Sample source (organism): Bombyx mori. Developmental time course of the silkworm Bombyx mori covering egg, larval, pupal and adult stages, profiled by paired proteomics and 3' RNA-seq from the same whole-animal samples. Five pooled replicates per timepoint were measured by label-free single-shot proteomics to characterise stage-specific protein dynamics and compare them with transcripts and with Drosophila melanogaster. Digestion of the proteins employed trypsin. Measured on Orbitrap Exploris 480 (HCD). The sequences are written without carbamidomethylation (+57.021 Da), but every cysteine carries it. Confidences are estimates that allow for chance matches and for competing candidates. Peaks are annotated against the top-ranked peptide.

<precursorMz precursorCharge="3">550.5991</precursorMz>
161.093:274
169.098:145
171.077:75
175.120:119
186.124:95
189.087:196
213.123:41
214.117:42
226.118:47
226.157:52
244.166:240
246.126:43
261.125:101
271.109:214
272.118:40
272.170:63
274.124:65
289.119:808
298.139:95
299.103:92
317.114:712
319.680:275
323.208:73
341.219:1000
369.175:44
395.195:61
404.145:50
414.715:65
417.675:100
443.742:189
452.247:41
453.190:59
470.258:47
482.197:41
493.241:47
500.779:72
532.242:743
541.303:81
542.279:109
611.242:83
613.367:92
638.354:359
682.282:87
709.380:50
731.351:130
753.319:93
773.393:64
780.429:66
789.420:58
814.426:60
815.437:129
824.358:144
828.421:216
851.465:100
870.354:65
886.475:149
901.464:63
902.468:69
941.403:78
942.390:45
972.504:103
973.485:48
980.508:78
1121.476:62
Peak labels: 244.166: y(2)+, 341.219: y(3)+, 470.258: y(4)+, 541.303: y(5)+, 638.354: y(6)+, 319.680: y(6)++, 780.429: y(8)+, 851.465: y(9)+, 980.508: y(10)+, 731.351: y(14)++, 189.087: b(2)+, 870.354: b(8)+, 941.403: b(9)+, 226.157: y(2)-H2O+, 323.208: y(3)-H2O+, 452.247: y(4)-H2O+, 171.077: b(2)-H2O+, 161.093: a(2)+, 214.117: internal AAA, 298.139: internal PAE, 395.195: internal PAEP
Best candidate: STTENHEAAAPAEPPK, probability 0.99
Precursor mass error: +3.7 ppm
Cleavages seen: 10 of 15
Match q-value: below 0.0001
Protein: Uncharacterized protein (A0A8R2HTL0)
Protein positions: 464-479
Taxon: Bombyx mori